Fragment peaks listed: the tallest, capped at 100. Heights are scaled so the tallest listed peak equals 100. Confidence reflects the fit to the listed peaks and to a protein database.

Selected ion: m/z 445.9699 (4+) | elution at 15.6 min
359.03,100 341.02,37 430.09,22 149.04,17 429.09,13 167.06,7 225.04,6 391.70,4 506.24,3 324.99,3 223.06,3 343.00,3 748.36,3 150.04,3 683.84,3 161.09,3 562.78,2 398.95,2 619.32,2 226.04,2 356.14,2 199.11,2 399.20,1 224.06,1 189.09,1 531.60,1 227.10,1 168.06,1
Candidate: TSPEELLNDHARENR, high, 90%
PTMs: none; Chemical formula: C72H117N25O28; Explained intensity: 10%; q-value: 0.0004; Residues whose order the peaks leave open: T1-S2, N8-D9, H10-R15
What each peak is:
* 391.70 = y_6^2
* 506.24 = y_8^2 +ND
* 562.78 = y_9^2 +L
* 619.32 = y_10^2 +L
* 683.84 = y_11^2 +E
* 748.36 = y_12^2 +E
* 531.60 = y_13^3 +P
* 398.95 = y_13^4
* 189.09 = b_2 +TS
* 161.09 = a_2
* 399.20 = y_13^4 M+1

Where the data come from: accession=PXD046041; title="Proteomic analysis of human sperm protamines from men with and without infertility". The sample derives from Homo sapiens. The sample was digested using trypsin. For these measurements the instrument was Orbitrap Fusion Lumos.